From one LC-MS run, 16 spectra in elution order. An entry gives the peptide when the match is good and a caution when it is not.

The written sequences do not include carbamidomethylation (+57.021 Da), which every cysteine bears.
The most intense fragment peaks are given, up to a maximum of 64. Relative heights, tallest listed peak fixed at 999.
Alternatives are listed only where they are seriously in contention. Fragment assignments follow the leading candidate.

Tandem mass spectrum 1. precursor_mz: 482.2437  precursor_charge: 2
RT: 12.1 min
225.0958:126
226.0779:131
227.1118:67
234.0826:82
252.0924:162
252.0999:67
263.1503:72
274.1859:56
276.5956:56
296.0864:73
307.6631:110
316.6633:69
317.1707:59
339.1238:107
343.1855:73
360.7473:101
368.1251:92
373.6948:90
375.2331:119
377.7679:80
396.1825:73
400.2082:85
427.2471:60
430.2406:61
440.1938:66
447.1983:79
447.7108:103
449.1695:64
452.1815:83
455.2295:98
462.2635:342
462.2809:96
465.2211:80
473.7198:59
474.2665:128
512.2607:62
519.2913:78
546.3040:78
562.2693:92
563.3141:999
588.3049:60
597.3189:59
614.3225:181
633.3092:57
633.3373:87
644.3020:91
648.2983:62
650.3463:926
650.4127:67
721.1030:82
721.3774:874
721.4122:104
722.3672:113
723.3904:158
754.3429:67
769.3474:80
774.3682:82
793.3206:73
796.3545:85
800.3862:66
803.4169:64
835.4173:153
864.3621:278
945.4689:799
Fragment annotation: 274.1859 is y(2)+; 375.2331 is y(3)+; 462.2635 is y(4)+; 563.3141 is y(5)+; 650.3463 is y(6)+; 721.3774 is y(7)+; 835.4173 is y(8)+; 633.3092 is y(6)-NH3+; 225.0958 is b(2)-H2O+; 226.0779 is b(2)-NH3+
Best hit: QNASTSTVR
Chance of being right: 99%
PTMs: none | Bonds covered: 7 of 8

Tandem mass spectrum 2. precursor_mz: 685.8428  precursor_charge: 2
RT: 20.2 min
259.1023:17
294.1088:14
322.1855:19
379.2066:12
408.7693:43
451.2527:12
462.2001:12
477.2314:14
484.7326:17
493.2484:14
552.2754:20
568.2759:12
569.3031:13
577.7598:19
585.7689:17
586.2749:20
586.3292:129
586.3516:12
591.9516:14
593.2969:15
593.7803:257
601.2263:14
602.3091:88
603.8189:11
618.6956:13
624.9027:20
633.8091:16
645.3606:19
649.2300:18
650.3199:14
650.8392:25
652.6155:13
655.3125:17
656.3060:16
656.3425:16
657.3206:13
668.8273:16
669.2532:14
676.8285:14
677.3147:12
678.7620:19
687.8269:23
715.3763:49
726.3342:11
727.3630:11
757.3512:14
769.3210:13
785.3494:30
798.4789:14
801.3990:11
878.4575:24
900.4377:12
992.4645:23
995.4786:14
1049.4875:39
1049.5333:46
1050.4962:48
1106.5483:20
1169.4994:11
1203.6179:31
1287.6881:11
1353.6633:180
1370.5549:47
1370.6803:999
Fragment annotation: 586.3292 is y(5)+; 715.3763 is y(6)+; 992.4645 is y(8)+; 1049.4875 is y(9)+; 593.7803 is y(10)++; 650.3199 is y(11)++; 322.1855 is b(3)+; 379.2066 is b(4)+; 493.2484 is b(5)+; 656.3060 is b(6)+; 785.3494 is b(7)+; 569.3031 is y(5)-NH3+; 676.8285 is precursor-H2O++; 677.3147 is precursor-NH3++; 1370.6803 is precursor+; 1050.4962 is y(9)+ isotope
Best hit: ALHGNYEPNSLR
Chance of being right: 99%
PTMs: none | Bonds covered: 7 of 11

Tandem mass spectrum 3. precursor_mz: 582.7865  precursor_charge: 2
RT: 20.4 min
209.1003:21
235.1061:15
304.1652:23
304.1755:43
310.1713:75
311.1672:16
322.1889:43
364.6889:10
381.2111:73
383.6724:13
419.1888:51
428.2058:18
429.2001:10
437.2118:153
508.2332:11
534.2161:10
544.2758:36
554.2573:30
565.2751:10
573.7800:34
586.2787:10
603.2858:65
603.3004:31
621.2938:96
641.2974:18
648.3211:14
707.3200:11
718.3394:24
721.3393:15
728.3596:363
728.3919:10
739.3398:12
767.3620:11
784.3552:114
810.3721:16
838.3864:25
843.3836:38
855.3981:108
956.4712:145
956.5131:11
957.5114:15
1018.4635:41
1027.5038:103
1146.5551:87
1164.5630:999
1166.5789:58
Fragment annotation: 310.1713 is y(2)+; 381.2111 is y(3)+; 544.2758 is y(4)+; 728.3596 is y(6)+; 364.6889 is y(6)++; 843.3836 is y(7)+; 956.4712 is y(8)+; 1027.5038 is y(9)+; 209.1003 is b(2)+; 322.1889 is b(3)+; 437.2118 is b(4)+; 621.2938 is b(6)+; 784.3552 is b(7)+; 855.3981 is b(8)+; 428.2058 is b(8)++; 1018.4635 is b(9)+; 304.1755 is b(3)-H2O+; 603.2858 is b(6)-H2O+; 383.6724 is b(7)-H2O++; 573.7800 is precursor-H2O++; 1164.5630 is precursor+; 235.1061 is YA internal; 419.1888 is PSYA internal
Best hit: HALDPSYAYK
Chance of being right: 99%
PTMs: none | Bonds covered: 8 of 9

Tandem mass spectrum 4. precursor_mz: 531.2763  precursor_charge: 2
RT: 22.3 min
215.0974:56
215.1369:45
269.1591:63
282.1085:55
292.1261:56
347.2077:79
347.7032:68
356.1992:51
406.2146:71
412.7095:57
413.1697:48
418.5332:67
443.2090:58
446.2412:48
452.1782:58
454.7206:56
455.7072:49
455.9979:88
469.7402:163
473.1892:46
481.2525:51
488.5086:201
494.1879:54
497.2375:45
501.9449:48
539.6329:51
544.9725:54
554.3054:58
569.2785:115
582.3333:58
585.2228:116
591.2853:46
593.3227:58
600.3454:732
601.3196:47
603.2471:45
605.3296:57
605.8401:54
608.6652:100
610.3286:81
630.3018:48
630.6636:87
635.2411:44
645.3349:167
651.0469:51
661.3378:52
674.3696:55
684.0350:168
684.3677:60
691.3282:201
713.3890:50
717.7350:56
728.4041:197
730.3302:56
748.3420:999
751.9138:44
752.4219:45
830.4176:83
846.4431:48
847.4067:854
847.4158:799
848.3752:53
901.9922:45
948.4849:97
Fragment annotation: 691.3282 is y(6)+; 748.3420 is y(7)+; 847.4158 is y(8)+; 215.1369 is b(2)+; 730.3302 is y(7)-H2O+
Best hit: TLVGSNDLDK
Chance of being right: 60%
Other candidates: something unlisted (40%)

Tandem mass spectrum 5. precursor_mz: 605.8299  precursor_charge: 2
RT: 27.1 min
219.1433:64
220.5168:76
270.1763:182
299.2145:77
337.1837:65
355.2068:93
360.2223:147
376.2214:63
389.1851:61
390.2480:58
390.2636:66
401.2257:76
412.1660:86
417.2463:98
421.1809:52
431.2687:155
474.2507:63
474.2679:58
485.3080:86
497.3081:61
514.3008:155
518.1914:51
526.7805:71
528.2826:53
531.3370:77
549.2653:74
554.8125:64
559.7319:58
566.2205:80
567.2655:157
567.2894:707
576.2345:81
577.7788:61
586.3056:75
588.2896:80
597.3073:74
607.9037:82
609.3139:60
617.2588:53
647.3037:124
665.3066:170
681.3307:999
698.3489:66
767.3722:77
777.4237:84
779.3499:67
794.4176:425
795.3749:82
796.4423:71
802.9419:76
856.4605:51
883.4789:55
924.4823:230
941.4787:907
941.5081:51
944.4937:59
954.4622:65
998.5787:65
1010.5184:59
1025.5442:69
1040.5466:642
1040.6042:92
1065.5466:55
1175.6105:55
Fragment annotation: 355.2068 is y(3)+; 567.2894 is y(5)+; 681.3307 is y(6)+; 794.4176 is y(7)+; 941.4787 is y(8)+; 1040.5466 is y(9)+; 270.1763 is b(3)+; 417.2463 is b(4)+; 856.4605 is b(8)+; 549.2653 is y(5)-H2O+; 597.3073 is precursor-NH3++; 421.1809 is PDHA internal; 474.2679 is VFLN internal
Best hit: AVVFLNPDHAK
Chance of being right: 99%
PTMs: none | Bonds covered: 6 of 10

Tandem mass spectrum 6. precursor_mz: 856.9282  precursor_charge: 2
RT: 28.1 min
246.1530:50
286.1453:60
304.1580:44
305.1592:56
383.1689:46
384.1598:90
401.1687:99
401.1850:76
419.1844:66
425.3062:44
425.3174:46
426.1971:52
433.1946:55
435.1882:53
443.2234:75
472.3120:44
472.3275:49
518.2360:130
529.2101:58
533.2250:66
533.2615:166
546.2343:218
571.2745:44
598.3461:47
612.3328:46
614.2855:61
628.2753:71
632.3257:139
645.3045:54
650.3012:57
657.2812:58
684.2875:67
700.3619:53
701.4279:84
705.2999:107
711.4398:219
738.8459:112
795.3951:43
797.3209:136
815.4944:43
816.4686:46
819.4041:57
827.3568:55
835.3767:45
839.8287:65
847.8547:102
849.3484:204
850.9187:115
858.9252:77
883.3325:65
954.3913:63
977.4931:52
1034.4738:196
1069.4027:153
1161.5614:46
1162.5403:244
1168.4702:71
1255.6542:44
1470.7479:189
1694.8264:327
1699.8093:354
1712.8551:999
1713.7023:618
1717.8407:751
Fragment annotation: 246.1530 is y(2)+; 472.3275 is y(4)+; 701.4279 is y(7)+; 1255.6542 is y(12)+; 700.3619 is y(14)++; 1470.7479 is y(15)+; 401.1850 is b(6)+; 684.2875 is b(9)+; 819.4041 is y(18)-H2O++; 383.1689 is b(6)-H2O+; 1712.8551 is precursor+
Best hit: GGGAASGPEDVNGTALIAR
Chance of being right: 85%
Other candidates: something unlisted (15%)
PTMs: none | Bonds covered: 8 of 18

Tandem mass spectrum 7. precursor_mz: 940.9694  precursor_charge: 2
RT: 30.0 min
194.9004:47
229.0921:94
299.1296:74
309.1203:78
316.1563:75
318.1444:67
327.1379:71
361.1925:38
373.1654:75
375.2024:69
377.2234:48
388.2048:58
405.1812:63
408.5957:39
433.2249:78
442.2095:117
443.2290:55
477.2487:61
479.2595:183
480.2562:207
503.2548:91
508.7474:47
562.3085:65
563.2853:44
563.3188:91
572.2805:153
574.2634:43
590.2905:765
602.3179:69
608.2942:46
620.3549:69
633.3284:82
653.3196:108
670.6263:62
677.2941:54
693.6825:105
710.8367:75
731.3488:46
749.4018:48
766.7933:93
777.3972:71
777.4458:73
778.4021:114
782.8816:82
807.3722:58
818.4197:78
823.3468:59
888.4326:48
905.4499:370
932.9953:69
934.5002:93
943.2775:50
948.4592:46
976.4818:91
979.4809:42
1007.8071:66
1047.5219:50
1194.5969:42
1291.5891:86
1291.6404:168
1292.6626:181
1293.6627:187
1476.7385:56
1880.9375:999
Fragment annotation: 477.2487 is y(4)+; 633.3284 is y(6)+; 777.3972 is y(8)+; 1047.5219 is y(11)+; 1194.5969 is y(12)+; 1291.6404 is y(13)+; 1476.7385 is y(15)+; 590.2905 is b(6)+; 905.4499 is b(9)+; 976.4818 is b(10)+; 572.2805 is b(6)-H2O+; 888.4326 is b(9)-NH3+; 1880.9375 is precursor+
Best hit: FVASGQPFAAQGSGVAMQK
Chance of being right: 99%
PTMs: none | Bonds covered: 9 of 18

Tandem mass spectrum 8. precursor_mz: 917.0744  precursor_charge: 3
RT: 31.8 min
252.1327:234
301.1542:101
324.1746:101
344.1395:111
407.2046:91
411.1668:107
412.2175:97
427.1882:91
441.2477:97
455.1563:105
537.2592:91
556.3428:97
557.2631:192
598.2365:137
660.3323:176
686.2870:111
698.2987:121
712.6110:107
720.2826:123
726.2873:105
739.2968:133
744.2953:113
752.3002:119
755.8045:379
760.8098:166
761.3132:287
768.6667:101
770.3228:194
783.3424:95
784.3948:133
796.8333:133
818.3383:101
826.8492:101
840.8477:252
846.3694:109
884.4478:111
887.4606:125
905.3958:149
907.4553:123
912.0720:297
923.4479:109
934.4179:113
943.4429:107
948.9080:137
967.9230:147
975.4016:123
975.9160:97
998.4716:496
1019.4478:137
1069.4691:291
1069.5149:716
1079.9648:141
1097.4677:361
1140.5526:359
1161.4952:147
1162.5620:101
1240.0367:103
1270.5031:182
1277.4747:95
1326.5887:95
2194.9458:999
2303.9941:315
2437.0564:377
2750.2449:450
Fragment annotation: 998.4716 is y(9)+; 1069.5149 is y(10)+; 1140.5526 is y(11)+; 784.3948 is y(16)++; 967.9230 is y(19)++; 1097.4677 is y(22)++; 1161.4952 is y(23)++; 923.4479 is y(8)-H2O+; 2303.9941 is y(23)-H2O+; 412.2175 is PTAAA internal; 455.1563 is TTD[+37.9559]V internal
Best hit: VDVNQGTTDVDSPTAAAAGGTMNYVTR, carrying a potassium ion in place of a proton (+37.956 Da) at an undetermined site
Chance of being right: 40%
Other candidates: something unlisted (60%)

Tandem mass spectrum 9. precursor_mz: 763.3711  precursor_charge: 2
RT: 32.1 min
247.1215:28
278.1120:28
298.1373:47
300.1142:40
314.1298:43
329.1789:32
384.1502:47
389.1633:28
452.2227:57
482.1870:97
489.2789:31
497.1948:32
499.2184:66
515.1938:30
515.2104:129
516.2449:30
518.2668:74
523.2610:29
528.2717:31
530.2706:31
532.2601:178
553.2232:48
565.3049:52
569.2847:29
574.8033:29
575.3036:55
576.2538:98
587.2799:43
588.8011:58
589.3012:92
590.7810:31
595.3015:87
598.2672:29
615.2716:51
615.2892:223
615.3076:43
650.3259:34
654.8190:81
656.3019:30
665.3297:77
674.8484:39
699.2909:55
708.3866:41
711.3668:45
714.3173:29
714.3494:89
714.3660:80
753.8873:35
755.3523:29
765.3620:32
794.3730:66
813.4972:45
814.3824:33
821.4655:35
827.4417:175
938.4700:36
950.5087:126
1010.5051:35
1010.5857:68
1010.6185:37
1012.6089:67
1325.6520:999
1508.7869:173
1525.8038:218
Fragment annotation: 615.2892 is y(5)+; 714.3660 is y(6)+; 827.4417 is y(7)+; 1325.6520 is y(12)+; 298.1373 is b(3)+; 699.2909 is b(7)+; 598.2672 is y(5)-NH3+; 938.4700 is y(8)-NH3+; 654.8190 is y(12)-NH3++; 482.1870 is b(5)-H2O+; 553.2232 is b(6)-H2O+; 794.3730 is b(8)-H2O+; 452.2227 is VSHQ internal
Best hit: EAPSDAQIVSHQLM
Chance of being right: 90%
PTMs: none | Bonds covered: 5 of 13

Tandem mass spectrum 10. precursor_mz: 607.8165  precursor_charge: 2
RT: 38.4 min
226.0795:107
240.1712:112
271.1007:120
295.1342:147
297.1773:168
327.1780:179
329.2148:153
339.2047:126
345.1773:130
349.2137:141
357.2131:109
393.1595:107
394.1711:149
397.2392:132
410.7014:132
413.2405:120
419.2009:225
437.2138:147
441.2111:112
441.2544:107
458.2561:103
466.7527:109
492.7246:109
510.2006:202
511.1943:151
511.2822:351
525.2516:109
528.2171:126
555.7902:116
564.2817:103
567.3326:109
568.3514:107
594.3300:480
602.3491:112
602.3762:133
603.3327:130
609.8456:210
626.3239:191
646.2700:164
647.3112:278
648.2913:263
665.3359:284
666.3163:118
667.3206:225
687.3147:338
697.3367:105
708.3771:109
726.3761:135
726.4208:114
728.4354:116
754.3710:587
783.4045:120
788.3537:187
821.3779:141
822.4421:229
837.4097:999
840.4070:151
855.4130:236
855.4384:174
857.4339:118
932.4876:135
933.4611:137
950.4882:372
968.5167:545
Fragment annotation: 603.3327 is y(6)+; 754.3710 is b(8)+; 855.4130 is b(9)+; 968.5167 is b(10)+; 226.0795 is b(2)-H2O+; 665.3359 is b(7)-H2O+; 666.3163 is b(7)-NH3+; 837.4097 is b(9)-H2O+; 950.4882 is b(10)-H2O+; 726.3761 is a(8)+; 345.1773 is TAAT internal; 357.2131 is LTAA internal
Best hit: ENPGLTAATLVE
Chance of being right: 70%
Other candidates: something unlisted (30%)

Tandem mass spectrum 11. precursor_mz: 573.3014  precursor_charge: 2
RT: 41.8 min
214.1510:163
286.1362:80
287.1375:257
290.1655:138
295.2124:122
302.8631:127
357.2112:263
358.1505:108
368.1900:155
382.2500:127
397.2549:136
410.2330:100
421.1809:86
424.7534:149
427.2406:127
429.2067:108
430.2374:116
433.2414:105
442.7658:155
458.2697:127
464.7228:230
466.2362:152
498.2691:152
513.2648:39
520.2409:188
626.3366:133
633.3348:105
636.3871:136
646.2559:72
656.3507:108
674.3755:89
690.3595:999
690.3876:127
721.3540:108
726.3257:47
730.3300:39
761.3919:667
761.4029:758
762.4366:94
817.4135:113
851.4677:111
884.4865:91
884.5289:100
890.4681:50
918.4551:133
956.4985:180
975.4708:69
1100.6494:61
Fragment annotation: 421.1809 is y(3)+; 633.3348 is y(5)+; 690.3595 is y(6)+; 761.4029 is y(7)+; 975.4708 is y(9)+; 286.1362 is b(3)+; 513.2648 is b(6)+; 626.3366 is b(7)+
Best hit: GLDVAGIVMDR
Chance of being right: 99%
PTMs: none | Bonds covered: 7 of 10

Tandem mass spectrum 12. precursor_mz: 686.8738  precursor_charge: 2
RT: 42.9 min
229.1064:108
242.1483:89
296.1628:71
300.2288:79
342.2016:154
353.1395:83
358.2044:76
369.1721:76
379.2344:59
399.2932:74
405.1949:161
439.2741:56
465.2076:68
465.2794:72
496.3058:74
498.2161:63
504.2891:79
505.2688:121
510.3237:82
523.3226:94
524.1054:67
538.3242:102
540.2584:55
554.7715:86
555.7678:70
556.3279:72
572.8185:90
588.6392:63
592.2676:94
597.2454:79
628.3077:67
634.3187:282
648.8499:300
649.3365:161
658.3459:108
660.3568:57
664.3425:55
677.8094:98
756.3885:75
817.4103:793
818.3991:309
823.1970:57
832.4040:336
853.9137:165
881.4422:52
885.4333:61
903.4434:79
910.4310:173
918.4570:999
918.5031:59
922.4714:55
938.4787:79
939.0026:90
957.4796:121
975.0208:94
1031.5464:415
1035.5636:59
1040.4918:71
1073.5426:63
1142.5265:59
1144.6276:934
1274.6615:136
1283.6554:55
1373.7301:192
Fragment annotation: 405.1949 is y(3)+; 817.4103 is y(7)+; 918.4570 is y(8)+; 1031.5464 is y(9)+; 1144.6276 is y(10)+; 572.8185 is y(10)++; 342.2016 is b(3)+; 556.3279 is b(5)+; 538.3242 is b(5)-H2O+
Best hit: VELITPIAMEEK
Chance of being right: 85%
Other candidates: something unlisted (15%)
PTMs: none | Bonds covered: 5 of 11

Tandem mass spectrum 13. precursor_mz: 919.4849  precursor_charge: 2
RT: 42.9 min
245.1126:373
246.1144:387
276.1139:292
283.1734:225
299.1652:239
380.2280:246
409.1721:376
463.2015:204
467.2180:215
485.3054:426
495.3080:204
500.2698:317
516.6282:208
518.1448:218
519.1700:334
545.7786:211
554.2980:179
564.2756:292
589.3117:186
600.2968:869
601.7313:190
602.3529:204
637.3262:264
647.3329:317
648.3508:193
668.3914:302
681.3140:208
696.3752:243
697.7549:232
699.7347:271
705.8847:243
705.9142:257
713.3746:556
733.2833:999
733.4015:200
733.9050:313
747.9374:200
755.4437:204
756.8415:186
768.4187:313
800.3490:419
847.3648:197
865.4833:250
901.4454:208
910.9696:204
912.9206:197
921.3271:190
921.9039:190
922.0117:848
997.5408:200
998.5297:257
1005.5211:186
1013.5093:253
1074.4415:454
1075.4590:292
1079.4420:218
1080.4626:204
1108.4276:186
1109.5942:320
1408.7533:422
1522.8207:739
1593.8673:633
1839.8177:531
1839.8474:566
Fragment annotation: 245.1126 is y(2)+; 600.2968 is y(7)+; 713.3746 is y(8)+; 668.3914 is b(7)+; 755.4437 is b(8)+; 997.5408 is b(11)+; 1408.7533 is b(15)+; 1522.8207 is b(17)+; 1593.8673 is b(18)+; 865.4833 is b(10)-H2O+; 910.9696 is precursor-NH3++
Best hit: LPGVTVTSAGNQIGLGGAPE
Chance of being right: 90%
PTMs: none | Bonds covered: 8 of 19

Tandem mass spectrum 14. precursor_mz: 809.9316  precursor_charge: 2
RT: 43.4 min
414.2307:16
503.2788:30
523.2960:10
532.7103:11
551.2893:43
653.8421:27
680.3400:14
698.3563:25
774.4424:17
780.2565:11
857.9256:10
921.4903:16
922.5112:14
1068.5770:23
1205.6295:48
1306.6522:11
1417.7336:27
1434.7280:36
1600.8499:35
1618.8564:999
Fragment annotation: 503.2788 is y(5)+; 774.4424 is y(8)+; 921.4903 is y(9)+; 1068.5770 is y(10)+; 1205.6295 is y(11)+; 1306.6522 is y(12)+; 653.8421 is y(12)++; 1434.7280 is y(13)+; 414.2307 is b(4)+; 551.2893 is b(5)+; 698.3563 is b(6)+; 680.3400 is b(13)++; 1417.7336 is y(13)-NH3+; 523.2960 is a(5)+; 1618.8564 is precursor+
Best hit: IAQTHFFSAIADGLK
Chance of being right: 99%
PTMs: none | Bonds covered: 8 of 14

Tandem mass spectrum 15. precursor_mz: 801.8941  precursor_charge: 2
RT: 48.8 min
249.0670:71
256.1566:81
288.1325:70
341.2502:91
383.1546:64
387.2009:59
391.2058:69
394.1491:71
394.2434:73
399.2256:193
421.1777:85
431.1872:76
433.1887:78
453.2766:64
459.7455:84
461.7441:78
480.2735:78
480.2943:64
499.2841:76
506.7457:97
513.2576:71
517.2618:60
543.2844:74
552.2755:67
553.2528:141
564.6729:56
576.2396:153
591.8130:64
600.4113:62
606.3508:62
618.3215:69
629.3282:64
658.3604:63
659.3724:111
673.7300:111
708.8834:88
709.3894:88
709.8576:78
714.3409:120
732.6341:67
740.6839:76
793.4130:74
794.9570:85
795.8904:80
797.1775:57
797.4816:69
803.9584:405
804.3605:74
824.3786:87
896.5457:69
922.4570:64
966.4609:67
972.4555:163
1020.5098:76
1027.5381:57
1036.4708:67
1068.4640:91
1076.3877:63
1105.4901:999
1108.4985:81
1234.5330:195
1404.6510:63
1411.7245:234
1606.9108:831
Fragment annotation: 576.2396 is y(5)+; 1105.4901 is y(10)+; 553.2528 is y(10)++; 1234.5330 is y(11)+; 1404.6510 is y(13)+; 1027.5381 is b(10)+; 421.1777 is y(4)-H2O+; 804.3605 is y(7)-H2O+; 480.2735 is b(5)-H2O+; 399.2256 is VGLE internal
Best hit: VVGLEPGEFVHTFGD
Chance of being right: 75%
Other candidates: something unlisted (25%)

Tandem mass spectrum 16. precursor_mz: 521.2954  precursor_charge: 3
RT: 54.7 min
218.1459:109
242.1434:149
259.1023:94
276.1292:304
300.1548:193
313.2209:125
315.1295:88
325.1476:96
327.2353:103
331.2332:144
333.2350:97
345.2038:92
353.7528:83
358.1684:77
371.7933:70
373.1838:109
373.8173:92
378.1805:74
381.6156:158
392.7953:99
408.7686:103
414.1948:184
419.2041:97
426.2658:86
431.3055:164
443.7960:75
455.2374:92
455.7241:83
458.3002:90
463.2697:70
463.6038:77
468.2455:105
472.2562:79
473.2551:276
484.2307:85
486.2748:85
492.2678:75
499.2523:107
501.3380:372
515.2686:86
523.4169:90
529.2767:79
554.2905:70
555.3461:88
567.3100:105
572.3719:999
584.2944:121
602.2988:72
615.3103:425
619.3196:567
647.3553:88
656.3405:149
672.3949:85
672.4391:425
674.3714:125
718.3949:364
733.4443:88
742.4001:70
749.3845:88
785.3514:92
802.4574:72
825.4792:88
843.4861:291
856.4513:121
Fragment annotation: 218.1459 is y(2)+; 331.2332 is y(3)+; 501.3380 is y(5)+; 572.3719 is y(6)+; 843.4861 is y(9)+; 276.1292 is b(2)+; 373.1838 is b(3)+; 472.2562 is b(4)+; 619.3196 is b(5)+; 718.3949 is b(6)+; 313.2209 is y(3)-H2O+; 555.3461 is y(6)-NH3+; 825.4792 is y(9)-H2O+; 463.2697 is y(10)-NH3++; 259.1023 is b(2)-NH3+; 455.2374 is b(4)-NH3+; 602.2988 is b(5)-NH3+; 615.3103 is PVFVGD internal
Best hit: FQPVFVGDVAAVIAK as its M+1 isotope
Chance of being right: 99%
PTMs: none | Bonds covered: 9 of 14

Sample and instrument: The sample derives from Caulobacter vibrioides NA1000. Conditions of this sample: strain: NA1000; medium: PYE. Proteolysis was carried out with trypsin. The mass spectrometer was timsTOF Pro.